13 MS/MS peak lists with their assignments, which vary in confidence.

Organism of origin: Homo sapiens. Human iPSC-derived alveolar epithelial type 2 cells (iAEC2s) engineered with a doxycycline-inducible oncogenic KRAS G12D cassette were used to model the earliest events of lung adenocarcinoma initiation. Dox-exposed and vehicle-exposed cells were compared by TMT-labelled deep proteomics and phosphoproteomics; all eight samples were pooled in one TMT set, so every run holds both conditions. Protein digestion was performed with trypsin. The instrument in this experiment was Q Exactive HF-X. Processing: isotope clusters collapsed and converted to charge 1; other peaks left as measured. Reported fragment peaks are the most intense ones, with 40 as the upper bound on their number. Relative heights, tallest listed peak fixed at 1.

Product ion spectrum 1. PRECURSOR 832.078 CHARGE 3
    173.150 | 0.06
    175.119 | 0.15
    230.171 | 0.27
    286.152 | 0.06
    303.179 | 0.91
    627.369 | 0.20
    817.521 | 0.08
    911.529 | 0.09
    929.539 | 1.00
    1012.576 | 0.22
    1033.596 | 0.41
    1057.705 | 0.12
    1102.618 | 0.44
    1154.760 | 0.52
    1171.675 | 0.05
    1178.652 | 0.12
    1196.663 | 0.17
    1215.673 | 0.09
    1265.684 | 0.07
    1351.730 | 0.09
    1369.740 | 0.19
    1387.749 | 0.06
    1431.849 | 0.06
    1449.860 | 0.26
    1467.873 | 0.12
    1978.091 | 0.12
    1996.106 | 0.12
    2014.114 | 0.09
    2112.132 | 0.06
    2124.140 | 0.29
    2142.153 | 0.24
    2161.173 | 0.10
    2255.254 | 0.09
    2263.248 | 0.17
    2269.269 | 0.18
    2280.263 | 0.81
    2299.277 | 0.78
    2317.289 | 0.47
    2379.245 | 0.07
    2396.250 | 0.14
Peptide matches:
#1 (+229.16)-TK(+229.16)ETDS(+79.97)PST(+79.97)PGK(+229.16)DQR, probability 95%
Explained intensity: 42%; From protein: Retinoic acid-induced protein 1 (RAI1, Q7Z5J4); Position in protein: 1128-1142; Measured neutral mass: 2493.212 Da
Peak identities:
| m/z | ion |
|---|---|
| 175.12 | y1+ |
| 230.17 | intact tag |
| 286.15 | y2-NH3+ |
| 303.18 | y2+ |
| 627.37 | int PGK(+229.16)D |
| 817.52 | b3+ |
| 911.53 | y6-H2O+ |
| 929.54 | y6+ |
| 1012.58 | y7-H3PO4+ |
| 1033.60 | b5+ |
| 1102.62 | b6-H3PO4+ |
| 1196.66 | y9-H3PO4+ |

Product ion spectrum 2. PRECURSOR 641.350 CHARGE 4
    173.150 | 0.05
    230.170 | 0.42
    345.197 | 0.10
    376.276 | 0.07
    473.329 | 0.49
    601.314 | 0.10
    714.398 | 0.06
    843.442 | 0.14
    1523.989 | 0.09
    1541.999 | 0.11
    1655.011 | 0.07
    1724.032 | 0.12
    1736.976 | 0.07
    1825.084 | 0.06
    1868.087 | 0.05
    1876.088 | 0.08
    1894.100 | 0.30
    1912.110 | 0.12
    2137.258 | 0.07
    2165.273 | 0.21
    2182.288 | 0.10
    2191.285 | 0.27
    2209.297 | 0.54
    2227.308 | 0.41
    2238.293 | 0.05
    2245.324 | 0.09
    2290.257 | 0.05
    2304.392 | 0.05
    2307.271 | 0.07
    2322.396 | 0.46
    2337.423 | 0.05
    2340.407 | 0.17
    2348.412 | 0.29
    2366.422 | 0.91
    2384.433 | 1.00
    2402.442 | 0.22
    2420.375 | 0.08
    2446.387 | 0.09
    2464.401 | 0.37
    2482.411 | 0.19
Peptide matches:
#1 (+229.16)-DQQLEPK(+229.16)K(+229.16)S(+79.97)TS(+79.97)PK(+229.16), probability 50%
#2 (+229.16)-DQQLEPK(+229.16)K(+229.16)ST(+79.97)S(+79.97)PK(+229.16), probability 35%
#3 (+229.16)-DQQLEPK(+229.16)K(+229.16)S(+79.97)T(+79.97)SPK(+229.16), probability 5%
Localization is not certain.
From protein: Stromal membrane-associated protein 1 (SMAP1, Q8IYB5); Position in protein: 197-209; Measured neutral mass: 2561.371 Da
Peak identities under the best match:
| m/z | ion |
|---|---|
| 230.17 | intact tag |
| 345.20 | b1+ |
| 376.28 | y1+ |
| 473.33 | y2+ |
| 601.31 | b3+ |
| 714.40 | b4+ |
| 843.44 | b5+ |
| 1655.01 | b8+ |
| 1724.03 | b9-H3PO4+ |
| 1825.08 | b10-H3PO4+ |

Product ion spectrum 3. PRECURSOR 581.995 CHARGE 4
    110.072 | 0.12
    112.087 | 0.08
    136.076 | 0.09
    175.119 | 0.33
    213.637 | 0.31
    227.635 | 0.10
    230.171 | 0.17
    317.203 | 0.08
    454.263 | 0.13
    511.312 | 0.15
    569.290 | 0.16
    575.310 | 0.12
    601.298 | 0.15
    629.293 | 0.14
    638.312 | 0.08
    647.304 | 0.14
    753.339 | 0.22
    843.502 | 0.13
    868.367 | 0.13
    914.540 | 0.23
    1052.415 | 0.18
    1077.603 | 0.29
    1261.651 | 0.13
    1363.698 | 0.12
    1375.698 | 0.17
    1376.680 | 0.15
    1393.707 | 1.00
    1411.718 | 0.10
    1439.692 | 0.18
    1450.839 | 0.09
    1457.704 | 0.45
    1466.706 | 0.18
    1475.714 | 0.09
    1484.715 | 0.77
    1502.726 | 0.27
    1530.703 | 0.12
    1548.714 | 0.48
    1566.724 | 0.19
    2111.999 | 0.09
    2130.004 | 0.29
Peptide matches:
#1 (+229.16)-SHDS(+79.97)DDS(+79.97)DYASSK(+229.16)HR, probability 99%
Explained intensity: 31%; From protein: G patch domain-containing protein 8 (GPATCH8, Q9UKJ3); Position in protein: 908-922; Measured neutral mass: 2323.951 Da
Peak identities:
| m/z | ion |
|---|---|
| 110.07 | Imm-H |
| 112.09 | Imm-R-NH3 |
| 136.08 | Imm-Y |
| 175.12 | y1+ |
| 227.64 | b2++ |
| 230.17 | intact tag |
| 317.20 | b1+ |
| 454.26 | b2+ |
| 569.29 | b3+ |
| 638.31 | b4-H3PO4+ |
| 753.34 | b5-H3PO4+ |
| 843.50 | y5+ |
| 868.37 | b6-H3PO4+ |
| 914.54 | y6+ |
| 1077.60 | y7+ |
| 1261.65 | y9-H3PO4+ |
| 1376.68 | y10-H3PO4+ |

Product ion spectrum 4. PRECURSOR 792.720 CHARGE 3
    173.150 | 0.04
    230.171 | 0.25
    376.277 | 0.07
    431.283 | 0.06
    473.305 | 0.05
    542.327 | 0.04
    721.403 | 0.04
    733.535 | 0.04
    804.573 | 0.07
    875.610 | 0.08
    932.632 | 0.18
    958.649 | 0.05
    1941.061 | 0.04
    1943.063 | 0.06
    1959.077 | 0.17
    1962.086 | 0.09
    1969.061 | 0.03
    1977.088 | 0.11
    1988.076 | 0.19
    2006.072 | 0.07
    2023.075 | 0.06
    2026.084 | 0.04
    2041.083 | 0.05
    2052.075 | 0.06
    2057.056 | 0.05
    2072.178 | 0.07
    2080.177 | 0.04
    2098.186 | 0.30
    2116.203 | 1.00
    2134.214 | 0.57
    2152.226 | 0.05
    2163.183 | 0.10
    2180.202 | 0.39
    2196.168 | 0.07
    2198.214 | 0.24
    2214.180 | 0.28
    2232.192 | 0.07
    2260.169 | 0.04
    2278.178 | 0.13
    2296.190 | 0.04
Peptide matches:
#1 (+229.16)-SRS(+79.97)ES(+79.97)ETSTM(+15.99)AAK(+229.16)K(+229.16), probability 20%
#2 (+229.16)-SRS(+79.97)ESETS(+79.97)TM(+15.99)AAK(+229.16)K(+229.16), probability 20%
#3 (+229.16)-SRS(+79.97)ESET(+79.97)STM(+15.99)AAK(+229.16)K(+229.16), probability 10%
#4 (+229.16)-SRS(+79.97)ESETST(+79.97)M(+15.99)AAK(+229.16)K(+229.16), probability 10%
#5 another sequence or form, probability 40%
Localization is not certain.
Measured neutral mass: 2375.138 Da
Peak identities under the best match:
| m/z | ion |
|---|---|
| 230.17 | intact tag |
| 376.28 | y1+ |
| 473.31 | b2+ |
| 542.33 | b3-H3PO4+ |
| 733.54 | y2+ |
| 804.57 | y3+ |
| 875.61 | y4+ |
| 958.65 | y5-CH4SO+ |

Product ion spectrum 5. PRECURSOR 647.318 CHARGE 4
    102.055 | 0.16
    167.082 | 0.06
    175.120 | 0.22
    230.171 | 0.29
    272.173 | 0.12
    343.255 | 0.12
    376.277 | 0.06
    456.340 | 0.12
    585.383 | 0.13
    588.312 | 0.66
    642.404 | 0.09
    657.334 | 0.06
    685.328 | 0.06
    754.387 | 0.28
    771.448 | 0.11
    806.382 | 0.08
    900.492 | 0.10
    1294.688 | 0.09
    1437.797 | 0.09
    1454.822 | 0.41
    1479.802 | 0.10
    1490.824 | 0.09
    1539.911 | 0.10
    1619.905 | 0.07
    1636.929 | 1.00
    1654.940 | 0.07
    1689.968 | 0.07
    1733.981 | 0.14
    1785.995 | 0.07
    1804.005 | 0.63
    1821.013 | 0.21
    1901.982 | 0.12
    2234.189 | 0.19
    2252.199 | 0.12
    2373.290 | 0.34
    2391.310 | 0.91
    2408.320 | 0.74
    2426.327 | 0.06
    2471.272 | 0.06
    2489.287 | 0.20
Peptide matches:
#1 (+229.16)-LLEGEEERLRLS(+79.97)PS(+79.97)PTSQR, probability 99%
Explained intensity: 46%; From protein: Prelamin-A/C (LMNA, P02545); Position in protein: 379-397; Measured neutral mass: 2585.243 Da
Peak identities:
| m/z | ion |
|---|---|
| 102.06 | Imm-E |
| 175.12 | y1+ |
| 230.17 | intact tag |
| 343.26 | b1+ |
| 456.34 | b2+ |
| 585.38 | b3+ |
| 588.31 | y5+ |
| 642.40 | b4+ |
| 657.33 | y6-H3PO4+ |
| 754.39 | y7-H3PO4+ |
| 771.45 | b5+ |
| 900.49 | b6+ |
| 1437.80 | b10-NH3+ |
| 1454.82 | b10+ |
| 1636.93 | b12-H3PO4+ |
| 1733.98 | b13-H3PO4+ |

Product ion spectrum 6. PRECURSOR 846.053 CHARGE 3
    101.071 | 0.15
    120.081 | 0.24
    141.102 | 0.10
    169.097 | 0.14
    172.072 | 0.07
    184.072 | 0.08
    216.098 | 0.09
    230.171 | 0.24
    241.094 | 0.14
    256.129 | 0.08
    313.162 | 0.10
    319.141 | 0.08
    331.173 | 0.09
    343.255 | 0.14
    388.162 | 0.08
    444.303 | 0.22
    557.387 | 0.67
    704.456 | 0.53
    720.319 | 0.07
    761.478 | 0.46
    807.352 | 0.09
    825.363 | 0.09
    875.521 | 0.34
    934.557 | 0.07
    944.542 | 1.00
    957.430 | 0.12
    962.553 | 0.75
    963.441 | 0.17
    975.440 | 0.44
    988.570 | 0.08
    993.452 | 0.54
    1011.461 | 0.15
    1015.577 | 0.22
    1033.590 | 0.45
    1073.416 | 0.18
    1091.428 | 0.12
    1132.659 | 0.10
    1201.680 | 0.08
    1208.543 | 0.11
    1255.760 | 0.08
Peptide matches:
#1 (+229.16)-LTIFGNSAVS(+79.97)QPASSSNHS(+79.97)SR, probability 30%
#2 (+229.16)-LTIFGNSAVS(+79.97)QPASSSNHSS(+79.97)R, probability 15%
#3 (+229.16)-LTIFGNSAVSQPASSS(+79.97)NHS(+79.97)SR, probability 10%
#4 (+229.16)-LTIFGNSAVSQPASS(+79.97)SNHS(+79.97)SR, probability 5%
#5 another sequence or form, probability 40%
Localization is not certain.
Measured neutral mass: 2535.137 Da
Peak identities under the best match:
| m/z | ion |
|---|---|
| 101.07 | Imm-Q |
| 120.08 | Imm-F |
| 141.10 | int PA-CO |
| 169.10 | int PA |
| 172.07 | int GN |
| 230.17 | intact tag |
| 256.13 | int PAS |
| 319.14 | int FGN |
| 331.17 | y3-H3PO4+ |
| 343.26 | b1+ |
| 444.30 | b2+ |
| 557.39 | b3+ |
| 704.46 | b4+ |
| 761.48 | b5+ |
| 875.52 | b6+ |
| 934.56 | a7+ |
| 944.54 | b7-H2O+ |
| 962.55 | b7+ |
| 1011.46 | y10-H3PO4+ |
| 1015.58 | b8-H2O+ |
| 1033.59 | b8+ |
| 1091.43 | y10-H2O+ |
| 1132.66 | b9+ |
| 1201.68 | b10-H3PO4+ |

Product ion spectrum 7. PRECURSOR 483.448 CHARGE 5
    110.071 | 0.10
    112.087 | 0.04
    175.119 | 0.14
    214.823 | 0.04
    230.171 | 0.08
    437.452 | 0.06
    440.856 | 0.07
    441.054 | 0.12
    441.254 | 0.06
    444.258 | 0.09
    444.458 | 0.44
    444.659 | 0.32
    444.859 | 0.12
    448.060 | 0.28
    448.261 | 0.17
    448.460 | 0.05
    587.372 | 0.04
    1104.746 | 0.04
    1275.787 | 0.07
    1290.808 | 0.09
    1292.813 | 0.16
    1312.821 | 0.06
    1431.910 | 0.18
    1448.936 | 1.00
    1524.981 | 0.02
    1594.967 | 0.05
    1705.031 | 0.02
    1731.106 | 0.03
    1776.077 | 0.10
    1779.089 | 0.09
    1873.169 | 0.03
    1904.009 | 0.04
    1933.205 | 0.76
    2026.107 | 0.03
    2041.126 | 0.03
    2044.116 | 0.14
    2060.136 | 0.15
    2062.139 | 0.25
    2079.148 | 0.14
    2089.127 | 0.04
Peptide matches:
#1 (+229.16)-S(+79.97)K(+229.16)PK(+229.16)SDRGSHS(+79.97)HSR, probability 10%
#2 (+229.16)-SK(+229.16)PK(+229.16)S(+79.97)DRGSHS(+79.97)HSR, probability 10%
#3 (+229.16)-SK(+229.16)PK(+229.16)SDRGSHS(+79.97)HS(+79.97)R, probability 10%
#4 (+229.16)-S(+79.97)K(+229.16)PK(+229.16)SDRGS(+79.97)HSHSR, probability 5%
#5 another sequence or form, probability 65%
Localization is not certain.
Measured neutral mass: 2412.204 Da
Peak identities under the best match:
| m/z | ion |
|---|---|
| 110.07 | Imm-H |
| 112.09 | Imm-R-NH3 |
| 175.12 | y1+ |
| 230.17 | intact tag |
| 1312.82 | b6-H3PO4+ |

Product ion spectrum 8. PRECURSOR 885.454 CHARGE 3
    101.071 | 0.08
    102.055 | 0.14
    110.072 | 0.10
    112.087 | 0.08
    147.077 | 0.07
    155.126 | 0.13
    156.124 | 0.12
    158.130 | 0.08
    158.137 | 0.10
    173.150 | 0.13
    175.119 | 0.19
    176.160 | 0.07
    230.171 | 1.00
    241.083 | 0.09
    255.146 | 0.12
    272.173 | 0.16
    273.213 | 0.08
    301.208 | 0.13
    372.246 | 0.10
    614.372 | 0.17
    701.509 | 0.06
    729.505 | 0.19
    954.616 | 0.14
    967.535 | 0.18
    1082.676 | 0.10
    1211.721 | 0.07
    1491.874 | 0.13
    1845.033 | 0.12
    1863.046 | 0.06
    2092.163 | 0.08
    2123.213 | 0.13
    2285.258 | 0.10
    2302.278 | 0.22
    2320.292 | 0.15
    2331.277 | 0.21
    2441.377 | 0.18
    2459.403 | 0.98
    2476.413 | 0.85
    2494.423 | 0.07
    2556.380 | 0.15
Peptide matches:
#1 (+229.16)-AALEPK(+229.16)ES(+79.97)RS(+79.97)PQQSAALPR, probability 60%
#2 (+229.16)-AALEPK(+229.16)ESRS(+79.97)PQQS(+79.97)AALPR, probability 25%
#3 (+229.16)-AALEPK(+229.16)ES(+79.97)RSPQQS(+79.97)AALPR, probability 5%
Localization is not certain.
From protein: Condensin-2 complex subunit H2 (NCAPH2, Q6IBW4); Position in protein: 275-293; Measured neutral mass: 2653.340 Da
Peak identities under the best match:
| m/z | ion |
|---|---|
| 101.07 | Imm-Q |
| 102.06 | Imm-E |
| 112.09 | Imm-R-NH3 |
| 175.12 | y1+ |
| 230.17 | intact tag |
| 255.15 | y2-NH3+ |
| 272.17 | y2+ |
| 273.21 | a1+ |
| 301.21 | b1+ |
| 372.25 | b2+ |
| 614.37 | b4+ |
| 967.54 | y9+ |

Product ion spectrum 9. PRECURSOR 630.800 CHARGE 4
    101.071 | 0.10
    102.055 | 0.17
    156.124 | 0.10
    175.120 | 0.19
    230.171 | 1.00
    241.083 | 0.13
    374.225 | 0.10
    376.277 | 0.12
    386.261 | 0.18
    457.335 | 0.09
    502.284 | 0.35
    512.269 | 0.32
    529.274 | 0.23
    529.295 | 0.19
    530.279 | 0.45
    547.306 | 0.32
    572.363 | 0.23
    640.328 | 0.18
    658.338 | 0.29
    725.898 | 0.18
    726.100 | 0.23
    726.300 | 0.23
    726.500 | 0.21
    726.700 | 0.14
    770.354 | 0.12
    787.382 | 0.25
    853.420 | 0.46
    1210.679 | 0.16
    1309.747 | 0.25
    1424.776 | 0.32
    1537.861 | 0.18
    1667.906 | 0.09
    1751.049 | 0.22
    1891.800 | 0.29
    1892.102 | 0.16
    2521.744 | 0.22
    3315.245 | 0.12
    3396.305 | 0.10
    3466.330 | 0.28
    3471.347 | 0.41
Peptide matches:
#1 (+229.16)-SGSS(+79.97)QELDVK(+229.16)PSAS(+79.97)PQER, probability 45%
#2 (+229.16)-SGS(+79.97)SQELDVK(+229.16)PSAS(+79.97)PQER, probability 35%
#3 (+229.16)-SGSS(+79.97)QELDVK(+229.16)PS(+79.97)ASPQER, probability 10%
#4 (+229.16)-SGS(+79.97)SQELDVK(+229.16)PS(+79.97)ASPQER, probability 5%
Localization is not certain.
From protein: Serine/arginine repetitive matrix protein 2 (SRRM2, Q9UQ35); Position in protein: 1539-1556; Measured neutral mass: 2519.171 Da
Peak identities under the best match:
| m/z | ion |
|---|---|
| 101.07 | Imm-Q |
| 102.06 | Imm-E |
| 175.12 | y1+ |
| 230.17 | intact tag |
| 374.23 | b2+ |
| 529.27 | y4+ |
| 530.28 | b4-H3PO4+ |
| 572.36 | int DVK(+229.16) |
| 658.34 | b5-H3PO4+ |
| 787.38 | b6-H3PO4+ |
| 853.42 | y8-H3PO4+ |
| 1210.68 | y9-H3PO4+ |
| 1309.75 | y10-H3PO4+ |
| 1424.78 | y11-H3PO4+ |
| 1537.86 | y12-H3PO4+ |

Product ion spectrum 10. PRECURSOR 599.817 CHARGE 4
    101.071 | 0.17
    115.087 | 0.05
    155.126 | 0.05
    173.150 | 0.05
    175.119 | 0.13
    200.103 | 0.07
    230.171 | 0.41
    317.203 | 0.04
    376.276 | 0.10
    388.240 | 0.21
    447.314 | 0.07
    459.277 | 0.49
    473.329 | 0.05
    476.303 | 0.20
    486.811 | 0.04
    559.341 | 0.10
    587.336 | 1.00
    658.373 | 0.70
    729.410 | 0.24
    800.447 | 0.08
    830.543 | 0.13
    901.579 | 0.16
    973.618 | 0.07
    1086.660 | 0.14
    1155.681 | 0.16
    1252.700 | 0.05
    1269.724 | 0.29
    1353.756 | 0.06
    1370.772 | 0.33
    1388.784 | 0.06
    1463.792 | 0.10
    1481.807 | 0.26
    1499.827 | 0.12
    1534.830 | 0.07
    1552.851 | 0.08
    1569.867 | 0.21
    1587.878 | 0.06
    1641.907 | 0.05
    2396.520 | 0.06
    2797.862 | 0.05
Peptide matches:
#1 (+229.16)-SAAQAAAQTNS(+79.97)NAAGK(+229.16)QLR, probability 98%
Explained intensity: 75%; From protein: SERPINE1 mRNA-binding protein 1 (SERBP1, Q8NC51); Position in protein: 53-71; Measured neutral mass: 2395.239 Da
Peak identities:
| m/z | ion |
|---|---|
| 101.07 | Imm-Q |
| 175.12 | y1+ |
| 200.10 | int AQ |
| 230.17 | intact tag |
| 317.20 | b1+ |
| 388.24 | b2+ |
| 459.28 | b3+ |
| 486.81 | y7++ |
| 559.34 | a4+ |
| 587.34 | b4+ |
| 658.37 | b5+ |
| 729.41 | b6+ |
| 800.45 | b7+ |
| 830.54 | y5+ |
| 901.58 | y6+ |
| 1086.66 | y8+ |
| 1155.68 | y9-H3PO4+ |
| 1269.72 | y10-H3PO4+ |
| 1370.77 | y11-H3PO4+ |
| 1569.87 | y13-H3PO4+ |

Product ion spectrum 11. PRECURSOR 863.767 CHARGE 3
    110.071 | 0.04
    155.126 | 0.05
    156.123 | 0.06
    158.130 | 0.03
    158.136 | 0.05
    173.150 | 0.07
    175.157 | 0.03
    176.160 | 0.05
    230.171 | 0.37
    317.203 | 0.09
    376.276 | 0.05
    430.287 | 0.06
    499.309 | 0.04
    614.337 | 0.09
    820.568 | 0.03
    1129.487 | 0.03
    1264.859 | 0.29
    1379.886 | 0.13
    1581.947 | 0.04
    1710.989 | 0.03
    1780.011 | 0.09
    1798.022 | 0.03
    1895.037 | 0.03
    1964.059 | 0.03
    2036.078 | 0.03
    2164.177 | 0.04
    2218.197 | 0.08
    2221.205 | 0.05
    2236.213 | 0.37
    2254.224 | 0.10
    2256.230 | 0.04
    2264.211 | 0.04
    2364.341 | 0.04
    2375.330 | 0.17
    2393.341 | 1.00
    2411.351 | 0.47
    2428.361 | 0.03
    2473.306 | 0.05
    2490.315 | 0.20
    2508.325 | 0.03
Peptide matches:
#1 (+229.16)-SLS(+79.97)DS(+79.97)ESDDSK(+229.16)SK(+229.16)K(+229.16), probability 95%
Explained intensity: 29%; From protein: Chromobox protein homolog 3 (CBX3, Q13185); Position in protein: 93-106; Measured neutral mass: 2588.279 Da
Peak identities:
| m/z | ion |
|---|---|
| 230.17 | intact tag |
| 317.20 | b1+ |
| 376.28 | y1+ |
| 430.29 | b2+ |
| 499.31 | b3-H3PO4+ |
| 614.34 | b4-H3PO4+ |
| 820.57 | y3+ |
| 1264.86 | y5+ |
| 1379.89 | y6+ |
| 1581.95 | y8+ |
| 1710.99 | y9+ |
| 1780.01 | y10-H3PO4+ |
| 1895.04 | y11-H3PO4+ |

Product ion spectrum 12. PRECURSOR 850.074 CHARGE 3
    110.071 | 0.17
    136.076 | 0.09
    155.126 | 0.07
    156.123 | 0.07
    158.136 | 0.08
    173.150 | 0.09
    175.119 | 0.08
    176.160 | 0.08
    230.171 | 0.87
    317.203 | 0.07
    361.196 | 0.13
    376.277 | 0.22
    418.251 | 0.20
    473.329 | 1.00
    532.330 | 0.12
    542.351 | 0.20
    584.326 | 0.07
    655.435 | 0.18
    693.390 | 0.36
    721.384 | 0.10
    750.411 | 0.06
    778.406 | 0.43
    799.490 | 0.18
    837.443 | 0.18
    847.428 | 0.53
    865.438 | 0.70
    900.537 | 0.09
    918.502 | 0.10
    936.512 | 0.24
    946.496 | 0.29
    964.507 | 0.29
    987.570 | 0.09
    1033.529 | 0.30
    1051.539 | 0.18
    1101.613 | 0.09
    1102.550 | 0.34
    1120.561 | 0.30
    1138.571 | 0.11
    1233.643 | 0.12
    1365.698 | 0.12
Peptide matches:
#1 (+229.16)-STPS(+79.97)HGSVSSLNSTGSLS(+79.97)PK(+229.16), probability 70%
#2 (+229.16)-STPSHGS(+79.97)VSSLNSTGSLS(+79.97)PK(+229.16), probability 20%
Localization is not certain.
From protein: Epidermal growth factor receptor substrate 15-like 1 (EPS15L1, Q9UBC2); Position in protein: 238-257; Measured neutral mass: 2547.200 Da
Peak identities under the best match:
| m/z | ion |
|---|---|
| 110.07 | Imm-H |
| 230.17 | intact tag |
| 317.20 | b1+ |
| 361.20 | b5-H3PO4++ |
| 376.28 | y1+ |
| 418.25 | b2+ |
| 473.33 | y2+ |
| 542.35 | y3-H3PO4+ |
| 584.33 | b4-H3PO4+ |
| 655.44 | y4-H3PO4+ |
| 721.38 | b5-H3PO4+ |
| 778.41 | b6-H3PO4+ |
| 799.49 | y6-H3PO4+ |
| 865.44 | y15++ |
| 900.54 | y7-H3PO4+ |
| 964.51 | b8-H3PO4+ |
| 987.57 | y8-H3PO4+ |
| 1051.54 | b9-H3PO4+ |
| 1101.61 | y9-H3PO4+ |
| 1138.57 | b10-H3PO4+ |
| 1365.70 | b12-H3PO4+ |

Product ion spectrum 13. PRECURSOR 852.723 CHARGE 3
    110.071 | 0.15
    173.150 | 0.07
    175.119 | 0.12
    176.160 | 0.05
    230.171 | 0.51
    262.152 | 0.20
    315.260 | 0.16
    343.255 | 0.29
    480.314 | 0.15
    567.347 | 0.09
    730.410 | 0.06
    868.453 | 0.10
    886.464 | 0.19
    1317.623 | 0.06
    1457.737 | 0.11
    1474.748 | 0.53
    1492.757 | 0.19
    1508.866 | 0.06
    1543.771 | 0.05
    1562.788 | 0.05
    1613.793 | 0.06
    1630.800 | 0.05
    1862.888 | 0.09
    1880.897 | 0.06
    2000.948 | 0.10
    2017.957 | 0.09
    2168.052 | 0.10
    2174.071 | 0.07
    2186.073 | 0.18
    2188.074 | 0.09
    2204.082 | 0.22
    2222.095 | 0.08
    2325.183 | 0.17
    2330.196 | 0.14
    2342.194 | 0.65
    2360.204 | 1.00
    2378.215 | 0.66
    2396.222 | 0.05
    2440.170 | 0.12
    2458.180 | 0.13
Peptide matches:
#1 (+229.16)-LHSYSS(+79.97)PS(+79.97)TK(+229.16)NSSGGGESR, probability 25%
#2 (+229.16)-LHSYSS(+79.97)PSTK(+229.16)NSS(+79.97)GGGESR, probability 20%
#3 (+229.16)-LHSYSS(+79.97)PSTK(+229.16)NS(+79.97)SGGGESR, probability 20%
#4 (+229.16)-LHSYSS(+79.97)PST(+79.97)K(+229.16)NSSGGGESR, probability 15%
#5 another sequence or form, probability 20%
Localization is not certain.
Measured neutral mass: 2555.147 Da
Peak identities under the best match:
| m/z | ion |
|---|---|
| 110.07 | Imm-H |
| 175.12 | y1+ |
| 230.17 | intact tag |
| 262.15 | y2+ |
| 315.26 | a1+ |
| 343.26 | b1+ |
| 480.31 | b2+ |
| 567.35 | b3+ |
| 730.41 | b4+ |
| 886.46 | b6-H3PO4+ |
| 1474.75 | y13-H3PO4+ |